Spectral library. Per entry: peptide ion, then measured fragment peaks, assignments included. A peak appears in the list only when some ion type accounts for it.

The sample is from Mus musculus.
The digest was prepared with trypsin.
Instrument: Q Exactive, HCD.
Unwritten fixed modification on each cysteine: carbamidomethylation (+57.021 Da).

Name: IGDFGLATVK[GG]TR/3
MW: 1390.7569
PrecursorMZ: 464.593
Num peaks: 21
120.081 100 imm(F)
143.118 15 a2
171.112 14 b2
173.128 21 internal TV-CO
175.119 24 y1
201.123 13 internal TV
205.097 6 internal FG
235.106 7 internal DF-CO
263.102 5 internal DF
276.166 16 y2
286.139 7 b3
318.180 7 internal FGL
320.124 13 internal GDF
377.144 14 internal GDFG
490.226 27 b5
518.303 59 y3
617.372 50 y4
718.417 56 y5
771.442 16 y6-H2O
789.458 60 y6
959.554 14 y8
Estimated confidence: 0.99

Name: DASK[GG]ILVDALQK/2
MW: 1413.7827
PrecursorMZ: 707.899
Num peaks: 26
101.071 6 imm(Q)
129.102 46 y1-H2O
130.086 9 y1-NH3
147.113 29 y1
159.076 23 a2
187.071 15 b2
257.160 7 y2-H2O
258.144 27 y2-NH3
275.171 26 y2
300.155 6 internal DAL
312.166 6 internal SK[GG]-H2O
330.177 16 internal SK[GG]
388.255 9 y3
399.223 6 internal LVDA
443.261 23 internal SK[GG]I
459.292 30 y4
498.233 20 b4-H2O
516.241 9 b4
556.345 6 internal SK[GG]IL
571.350 16 y9++
574.319 41 y5
611.311 7 b5-H2O
629.324 15 b5
673.388 48 y6
786.470 100 y7
899.558 88 y8
Estimated confidence: 0.99

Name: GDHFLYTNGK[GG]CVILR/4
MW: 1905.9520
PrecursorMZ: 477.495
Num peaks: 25
133.042 12 imm(C(cam))
136.075 95 imm(Y)
158.092 4 y1-NH3
175.119 62 y1
213.160 5 internal VI
271.176 11 y2-NH3
285.135 4 internal HF
288.202 86 y2
292.104 10 b3-H2O
300.166 5 internal GK[GG]
310.113 18 b3
401.286 100 y3
414.211 5 internal NGK[GG]
429.189 10 a4
451.763 6 y6++
457.182 33 b4
471.760 5 y7-NH3++
480.274 13 y7++
500.352 42 y4
542.269 4 a5
570.263 46 b5
660.385 73 y5
733.328 16 b6
902.525 4 y6
959.547 17 y7
Estimated confidence: 0.99